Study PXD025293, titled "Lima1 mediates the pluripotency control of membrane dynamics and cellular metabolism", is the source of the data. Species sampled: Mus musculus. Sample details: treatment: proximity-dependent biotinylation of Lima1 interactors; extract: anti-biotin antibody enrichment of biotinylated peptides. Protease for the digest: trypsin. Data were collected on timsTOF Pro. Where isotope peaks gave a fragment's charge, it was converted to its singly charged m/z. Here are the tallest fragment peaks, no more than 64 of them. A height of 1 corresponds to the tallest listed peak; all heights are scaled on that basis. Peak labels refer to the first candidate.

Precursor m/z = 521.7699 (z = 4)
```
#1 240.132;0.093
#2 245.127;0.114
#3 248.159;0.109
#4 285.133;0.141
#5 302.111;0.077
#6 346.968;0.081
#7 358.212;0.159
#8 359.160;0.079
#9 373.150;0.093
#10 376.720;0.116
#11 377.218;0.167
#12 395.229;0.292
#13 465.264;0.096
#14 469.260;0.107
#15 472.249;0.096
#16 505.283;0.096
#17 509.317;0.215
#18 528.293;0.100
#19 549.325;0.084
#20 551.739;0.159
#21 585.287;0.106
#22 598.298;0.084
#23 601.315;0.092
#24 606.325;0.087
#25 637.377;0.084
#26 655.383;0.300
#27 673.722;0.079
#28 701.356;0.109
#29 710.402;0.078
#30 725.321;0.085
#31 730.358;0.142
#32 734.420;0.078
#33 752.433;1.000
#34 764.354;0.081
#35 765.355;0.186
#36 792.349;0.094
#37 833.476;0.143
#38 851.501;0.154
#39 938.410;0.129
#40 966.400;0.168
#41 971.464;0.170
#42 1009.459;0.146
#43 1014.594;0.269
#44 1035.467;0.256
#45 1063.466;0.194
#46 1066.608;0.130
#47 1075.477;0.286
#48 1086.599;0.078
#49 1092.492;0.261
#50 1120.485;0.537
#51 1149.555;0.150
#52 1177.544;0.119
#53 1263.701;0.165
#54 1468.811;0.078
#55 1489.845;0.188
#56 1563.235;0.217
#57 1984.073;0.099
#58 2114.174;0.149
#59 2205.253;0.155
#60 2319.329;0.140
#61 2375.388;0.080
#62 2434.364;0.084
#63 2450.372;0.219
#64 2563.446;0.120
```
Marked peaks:
| m/z | ion |
|---|---|
| 248.159 | y2+ |
| 358.212 | internal PFI |
| 376.720 | y6++ |
| 377.218 | y3-H2O+ |
| 395.229 | y3+ |
| 505.283 | internal PFIF |
| 551.739 | b11-H2O++ |
| 606.325 | internal PFIFT |
| 637.377 | y5-H2O+ |
| 655.383 | y5+ |
| 734.420 | y6-H2O+ |
| 752.433 | y6+ |
| 851.501 | y7+ |
| 1092.492 | a11+ |
| 1120.485 | b11+ |
Rank 1: GPSSEAM[Oxidation]HLGHLVPFIFTK
How sure: 90%
Elemental formula: C96H146N24O26S; Explained intensity: 36%; Cleavages seen: 6 of 18; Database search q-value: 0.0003; Taxon: Mus musculus